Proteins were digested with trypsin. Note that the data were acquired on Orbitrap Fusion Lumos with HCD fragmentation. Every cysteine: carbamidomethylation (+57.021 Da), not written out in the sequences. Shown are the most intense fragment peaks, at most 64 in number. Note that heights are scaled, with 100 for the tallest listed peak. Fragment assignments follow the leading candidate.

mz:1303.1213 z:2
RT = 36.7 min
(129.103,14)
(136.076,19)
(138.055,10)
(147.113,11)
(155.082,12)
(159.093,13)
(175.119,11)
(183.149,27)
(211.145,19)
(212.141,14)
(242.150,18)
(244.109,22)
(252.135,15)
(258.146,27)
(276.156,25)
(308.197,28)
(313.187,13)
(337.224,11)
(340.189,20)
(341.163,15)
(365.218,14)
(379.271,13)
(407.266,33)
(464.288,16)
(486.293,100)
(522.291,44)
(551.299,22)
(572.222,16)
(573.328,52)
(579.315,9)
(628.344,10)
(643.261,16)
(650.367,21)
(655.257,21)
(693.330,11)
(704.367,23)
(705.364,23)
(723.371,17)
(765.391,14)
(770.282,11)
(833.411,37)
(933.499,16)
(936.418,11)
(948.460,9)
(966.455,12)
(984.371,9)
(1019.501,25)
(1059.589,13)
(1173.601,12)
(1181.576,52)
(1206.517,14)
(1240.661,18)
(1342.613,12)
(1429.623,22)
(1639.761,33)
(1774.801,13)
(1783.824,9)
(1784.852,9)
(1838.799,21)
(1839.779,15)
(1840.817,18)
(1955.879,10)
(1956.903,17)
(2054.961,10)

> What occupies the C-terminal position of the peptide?
Lysine, symbol K.

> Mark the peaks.
- y1 +K, 147.113
- y2 +E, 276.156
- y4 +PI, 486.293
- y5 +S, 573.328
- y6 +M, 704.367
- y7 +E, 833.411
- y9 +SV, 1019.501
- y11 +CY, 1342.613
- y12 +S, 1429.623
- y14 +PI, 1639.761
- y16 +GS, 1783.824
- y18 +DG, 1955.879
- y19 +V, 2054.961
- y22++ +PPL, 1181.576
- b2 +WG, 244.109
- b3 +P, 341.163
- b5 +PL, 551.299
- b6 +V, 650.367
- b7 +D, 765.391
- b10 +GGS, 966.455
- y1-H2O, 129.103
- y2-H2O, 258.146
- b10-H2O, 948.460
- GP internal, 155.082
- PL-CO internal, 183.149
- PL internal, 211.145
- GPP internal, 252.135
- PPL internal, 308.197
- PIE internal, 340.189
- GPPL internal, 365.218
- PPLV internal, 407.266
- PPLVD internal, 522.291
- PPLVDG internal, 579.315
- immonium Y, 136.076
- immonium W, 159.093

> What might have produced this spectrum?
  WGPPLVDGGSPISCYSVEMSPIEK: confident, 98%

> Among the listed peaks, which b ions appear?
b2, b3, b5, b6, b7 and b10.